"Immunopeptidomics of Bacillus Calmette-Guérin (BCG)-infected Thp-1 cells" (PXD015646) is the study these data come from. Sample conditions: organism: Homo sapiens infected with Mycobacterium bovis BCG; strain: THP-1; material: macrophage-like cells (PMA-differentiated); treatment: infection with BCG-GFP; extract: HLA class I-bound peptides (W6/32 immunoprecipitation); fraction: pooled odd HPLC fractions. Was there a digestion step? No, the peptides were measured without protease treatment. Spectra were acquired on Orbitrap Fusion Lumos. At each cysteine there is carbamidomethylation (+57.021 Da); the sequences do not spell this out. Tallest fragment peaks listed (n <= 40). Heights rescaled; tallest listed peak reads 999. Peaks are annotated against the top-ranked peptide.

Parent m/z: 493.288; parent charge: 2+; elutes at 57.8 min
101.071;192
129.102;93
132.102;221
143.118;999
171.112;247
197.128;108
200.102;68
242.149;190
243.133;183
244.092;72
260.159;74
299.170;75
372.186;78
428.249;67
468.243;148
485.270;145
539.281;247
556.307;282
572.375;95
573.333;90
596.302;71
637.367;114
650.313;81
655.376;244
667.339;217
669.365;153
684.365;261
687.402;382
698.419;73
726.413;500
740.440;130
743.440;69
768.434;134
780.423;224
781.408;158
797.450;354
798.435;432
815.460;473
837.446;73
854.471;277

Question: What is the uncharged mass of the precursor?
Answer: 984.561 Da = 2 × (m/z − 1.00728).

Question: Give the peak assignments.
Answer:
143.12 → a2
726.41 → b7
815.46 → y7
798.44 → y7-NH3
687.40 → y6
797.45 → y7-H2O
854.47 → b8
171.11 → b2
655.38 → b6
132.10 → y1
101.07 → Q immonium
242.15 → y2-H2O
243.13 → y2-NH3
485.27 → int LQDK
637.37 → b6-H2O
572.38 → y5
372.19 → int QDK
299.17 → b3
260.16 → y2
837.45 → b8-NH3
698.42 → a7
244.09 → int QD
200.10 → int AQ
428.25 → int DKLA

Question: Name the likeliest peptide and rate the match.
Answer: GLQDKLAQI
Estimated probability: 0.99
Also possible: none

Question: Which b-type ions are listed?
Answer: b2, b3, b6, b7 and b8.

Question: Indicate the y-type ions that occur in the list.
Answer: y1, y2, y5, y6 and y7.

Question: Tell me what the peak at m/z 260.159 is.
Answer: m/z 260.159, ion y2, the last 2 residues (QI), charge 1+.